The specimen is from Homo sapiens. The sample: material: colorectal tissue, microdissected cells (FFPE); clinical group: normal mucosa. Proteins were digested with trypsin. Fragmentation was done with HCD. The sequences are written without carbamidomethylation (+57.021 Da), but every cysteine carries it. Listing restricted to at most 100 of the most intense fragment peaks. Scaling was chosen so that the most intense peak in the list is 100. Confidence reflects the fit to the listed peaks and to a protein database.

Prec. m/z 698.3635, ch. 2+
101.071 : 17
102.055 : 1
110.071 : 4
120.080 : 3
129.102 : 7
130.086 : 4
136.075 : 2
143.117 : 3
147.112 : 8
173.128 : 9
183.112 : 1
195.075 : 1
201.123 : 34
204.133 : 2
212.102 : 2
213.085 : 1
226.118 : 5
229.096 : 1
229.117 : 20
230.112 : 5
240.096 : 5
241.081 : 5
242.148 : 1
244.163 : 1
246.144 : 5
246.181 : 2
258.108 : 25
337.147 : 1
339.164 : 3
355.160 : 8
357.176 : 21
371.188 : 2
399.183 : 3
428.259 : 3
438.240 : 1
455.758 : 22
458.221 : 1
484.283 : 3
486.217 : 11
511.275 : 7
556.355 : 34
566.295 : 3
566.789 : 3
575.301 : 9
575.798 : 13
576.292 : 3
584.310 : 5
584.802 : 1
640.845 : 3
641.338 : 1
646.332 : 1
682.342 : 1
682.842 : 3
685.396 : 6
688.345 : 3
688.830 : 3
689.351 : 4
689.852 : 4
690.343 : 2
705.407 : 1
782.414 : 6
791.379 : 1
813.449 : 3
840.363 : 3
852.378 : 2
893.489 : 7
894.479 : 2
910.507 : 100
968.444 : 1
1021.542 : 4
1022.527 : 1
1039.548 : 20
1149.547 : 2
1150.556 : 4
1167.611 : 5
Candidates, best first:
* DLQEPQEPRVGK, probability 0.99
Chemical formula: C59H98N18O21
Precursor error: -2.1 ppm
Backbone bonds with an ion: 9 of 11
Protein match: Guanylin (GUCA2A, Q02747)
Species: Homo sapiens
Precursor neutral mass: 1394.712 Da
Residues whose order the peaks leave open: P8-V10
Assigned peaks:
147.112 y1
204.133 y2
556.355 y5
685.396 y6
813.449 y7
910.507 y8
455.758 y8++
1039.548 y9
1167.611 y10
584.310 y10++
640.845 y11++
229.117 b2
357.176 b3
486.217 b4
840.363 b7
129.102 y1-H2O
130.086 y1-NH3
893.489 y8-NH3
1021.542 y9-H2O
1022.527 y9-NH3
511.275 y9-H2O++
575.301 y10-H2O++
575.798 y10-NH3++
339.164 b3-H2O
201.123 a2
458.221 a4
689.351 parent-H2O++
689.852 parent-NH3++
226.118 int. PQ
230.112 int. QE-CO
240.096 int. QE-H2O
242.148 int. LQ
258.108 int. QE
337.147 int. QEP-H2O
355.160 int. QEP
371.188 int. LQE
101.071 Q immonium
102.055 E immonium